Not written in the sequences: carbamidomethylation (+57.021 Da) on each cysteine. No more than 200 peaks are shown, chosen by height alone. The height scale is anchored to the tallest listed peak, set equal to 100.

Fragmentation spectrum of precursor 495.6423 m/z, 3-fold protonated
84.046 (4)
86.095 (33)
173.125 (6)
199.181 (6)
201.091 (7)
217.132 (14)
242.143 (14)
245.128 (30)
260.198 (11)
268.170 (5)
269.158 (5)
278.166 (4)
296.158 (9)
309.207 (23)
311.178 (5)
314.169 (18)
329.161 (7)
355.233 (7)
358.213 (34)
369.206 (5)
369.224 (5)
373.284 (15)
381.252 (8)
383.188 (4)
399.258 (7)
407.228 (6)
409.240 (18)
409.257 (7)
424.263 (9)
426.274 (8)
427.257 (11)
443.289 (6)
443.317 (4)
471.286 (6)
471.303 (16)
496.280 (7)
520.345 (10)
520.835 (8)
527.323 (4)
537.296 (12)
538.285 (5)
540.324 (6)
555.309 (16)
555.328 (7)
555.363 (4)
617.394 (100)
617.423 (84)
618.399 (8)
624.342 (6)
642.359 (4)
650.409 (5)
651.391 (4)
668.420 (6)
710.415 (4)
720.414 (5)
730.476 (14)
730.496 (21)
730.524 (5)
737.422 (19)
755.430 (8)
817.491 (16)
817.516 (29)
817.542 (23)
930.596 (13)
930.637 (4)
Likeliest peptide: EALLQISIPFLLK
Reliability: 0.99
Other possibilities: none found
PTMs: none
Elemental formula: C72H121N15O18
Calculated mass: 1483.9014 Da
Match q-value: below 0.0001
Protein: Protein Niban 2 (NIBAN2, Q96TA1)
Residues: 494-506
Neutral mass: 1483.905 Da
Order taken from the database: E1-L3, L12-K13
Matched peaks:
84.05  imm E-H2O
86.10  imm L/I
217.13  int PF-CO
245.13  int PF
260.20  y2
296.16  b3-H2O
309.21  y5(2+)
314.17  b3
355.23  int LLQ
358.21  int IPF
373.28  y3
399.26  a4
409.24  b4-H2O
409.26  y7(2+)
427.26  b4
520.35  y4
520.84  y9-H2O(2+)
537.30  b5-H2O
538.29  b5-NH3
555.31  b5
617.39  y5
618.40  y5 M+1
730.50  y6
737.42  b7-H2O
755.43  b7
817.52  y7
930.60  y8

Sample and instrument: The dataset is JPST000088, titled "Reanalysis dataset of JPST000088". The sample derives from Homo sapiens. enzyme=trypsin. Instrument = TripleTOF 5600.